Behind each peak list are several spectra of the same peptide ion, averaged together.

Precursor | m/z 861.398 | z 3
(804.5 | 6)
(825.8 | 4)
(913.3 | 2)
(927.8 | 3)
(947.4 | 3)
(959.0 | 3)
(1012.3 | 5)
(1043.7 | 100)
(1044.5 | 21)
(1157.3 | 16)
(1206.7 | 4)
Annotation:
913.3: b17-H3PO4²⁺
1043.7: y18²⁺
1157.3: y20²⁺
1206.7: y21²⁺
ID: GLVNIPC[+57.0215]TDEEKS[+79.9663]TQGLDGLAER
Chance of being right: 25%
Other contenders: GLVNIPC[+57.0215]TDEEKST[+79.9663]QGLDGLAER (20%); GLVNIPC[+57.0215]T[+79.9663]DEEKSTQGLDGLAER (15%); none of these (40%)

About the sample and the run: Sample source (organism): Plasmodium falciparum. The technique used to fragment the peptides was CID. Fragment masses are of low resolution, good to about 0.5 m/z.